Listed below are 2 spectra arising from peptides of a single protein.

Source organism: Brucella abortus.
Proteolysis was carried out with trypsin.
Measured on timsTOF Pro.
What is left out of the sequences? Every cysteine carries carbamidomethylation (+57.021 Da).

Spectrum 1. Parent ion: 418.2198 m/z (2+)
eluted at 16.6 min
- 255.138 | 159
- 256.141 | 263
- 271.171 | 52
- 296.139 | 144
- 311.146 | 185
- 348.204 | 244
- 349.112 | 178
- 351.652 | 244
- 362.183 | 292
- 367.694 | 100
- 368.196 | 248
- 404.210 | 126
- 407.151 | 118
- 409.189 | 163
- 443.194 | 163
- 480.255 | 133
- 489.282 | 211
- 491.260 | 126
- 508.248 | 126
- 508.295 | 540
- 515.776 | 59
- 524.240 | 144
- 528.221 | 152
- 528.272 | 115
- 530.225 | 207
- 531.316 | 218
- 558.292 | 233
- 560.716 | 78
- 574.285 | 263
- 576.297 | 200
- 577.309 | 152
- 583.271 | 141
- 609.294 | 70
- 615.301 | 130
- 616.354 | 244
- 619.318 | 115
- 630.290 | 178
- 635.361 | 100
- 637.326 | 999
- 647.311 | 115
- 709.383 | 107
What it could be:
1. TPEGYLR 90%
What each peak is: 637.33 y5; 508.30 y4; 530.23 b5-H2O; 491.26 y4-NH3; 619.32 y5-H2O; 367.69 y6 2+

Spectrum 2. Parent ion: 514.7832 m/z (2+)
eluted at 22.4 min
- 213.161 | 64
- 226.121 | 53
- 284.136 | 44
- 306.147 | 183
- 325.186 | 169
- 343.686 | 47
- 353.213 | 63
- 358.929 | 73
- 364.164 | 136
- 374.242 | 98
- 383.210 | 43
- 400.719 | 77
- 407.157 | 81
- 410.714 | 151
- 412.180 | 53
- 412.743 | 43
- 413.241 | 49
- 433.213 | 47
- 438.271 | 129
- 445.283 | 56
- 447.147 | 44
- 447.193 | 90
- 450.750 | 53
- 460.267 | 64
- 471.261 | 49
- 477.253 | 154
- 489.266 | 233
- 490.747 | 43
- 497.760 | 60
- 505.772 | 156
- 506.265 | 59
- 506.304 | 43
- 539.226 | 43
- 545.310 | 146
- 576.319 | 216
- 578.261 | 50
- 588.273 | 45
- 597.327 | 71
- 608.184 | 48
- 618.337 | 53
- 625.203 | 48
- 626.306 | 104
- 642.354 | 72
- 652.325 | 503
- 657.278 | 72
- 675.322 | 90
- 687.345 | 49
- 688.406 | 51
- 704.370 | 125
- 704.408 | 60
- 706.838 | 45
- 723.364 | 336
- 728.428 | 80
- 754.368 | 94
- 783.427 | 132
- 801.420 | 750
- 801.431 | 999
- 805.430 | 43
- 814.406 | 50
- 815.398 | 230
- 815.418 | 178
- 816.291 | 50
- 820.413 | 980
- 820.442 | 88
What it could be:
1. QVPQVLGCK 99%
What each peak is: 801.43 y7; 576.32 y5; 325.19 b3; 505.77 precursor-H2O 2+; 477.25 y4; 364.16 y3; 438.27 internal PQVL; 704.37 y6; 704.41 b7-H2O; 506.27 precursor-NH3 2+; 450.75 y8 2+; 687.35 y6-NH3

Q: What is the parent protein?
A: EntE, 2,3-dihydroxybenzoate-AMP ligase (entE, Q57A67).

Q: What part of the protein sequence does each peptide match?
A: QVPQVLGCK (321-329), TPEGYLR (422-428).

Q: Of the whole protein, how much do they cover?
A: covered=16; length=539 residues; coverage=3%